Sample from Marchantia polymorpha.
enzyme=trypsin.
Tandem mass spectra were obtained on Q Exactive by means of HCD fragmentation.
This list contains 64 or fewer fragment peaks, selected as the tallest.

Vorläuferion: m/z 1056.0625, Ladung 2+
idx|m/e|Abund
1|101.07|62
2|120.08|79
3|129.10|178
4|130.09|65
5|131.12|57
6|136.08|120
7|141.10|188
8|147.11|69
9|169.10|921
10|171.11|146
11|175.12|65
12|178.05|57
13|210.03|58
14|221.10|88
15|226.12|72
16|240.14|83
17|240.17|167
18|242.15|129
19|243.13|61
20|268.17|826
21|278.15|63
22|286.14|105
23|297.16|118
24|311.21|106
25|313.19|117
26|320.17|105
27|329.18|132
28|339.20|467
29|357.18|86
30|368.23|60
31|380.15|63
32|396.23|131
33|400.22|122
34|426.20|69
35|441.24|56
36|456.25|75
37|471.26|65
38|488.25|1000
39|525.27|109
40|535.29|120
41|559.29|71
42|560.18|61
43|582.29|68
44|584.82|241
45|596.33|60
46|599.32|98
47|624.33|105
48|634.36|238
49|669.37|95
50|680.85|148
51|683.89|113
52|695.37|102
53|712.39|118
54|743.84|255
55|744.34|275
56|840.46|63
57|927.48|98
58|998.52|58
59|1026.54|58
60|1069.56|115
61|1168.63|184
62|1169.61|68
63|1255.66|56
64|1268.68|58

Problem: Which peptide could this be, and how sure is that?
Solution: LQAQSALQSAAVVVEGAPAVAM
Estimated confidence: 0.99

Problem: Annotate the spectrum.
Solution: 101.07 -> immonium Q, 221.10 -> y2, 226.12 -> GAP internal, 240.14 -> APA internal, 242.15 -> b2, 268.17 -> PAV internal, 286.14 -> VEG internal, 297.16 -> GAPA internal, 313.19 -> b3, 320.17 -> y3, 329.18 -> LQS internal, 339.20 -> APAV internal, 357.18 -> VEGA internal, 400.22 -> QSAL internal, 441.24 -> b4, 488.25 -> y5, 559.29 -> y6, 582.29 -> b6-NH3, 599.32 -> b6, 695.37 -> b7-NH3, 712.39 -> b7, 840.46 -> b8, 927.48 -> b9, 998.52 -> b10, 1069.56 -> b11, 1168.63 -> b12

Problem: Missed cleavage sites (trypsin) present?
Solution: Missed sites: 0.

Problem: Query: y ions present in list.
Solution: y2, y3, y5 and y6.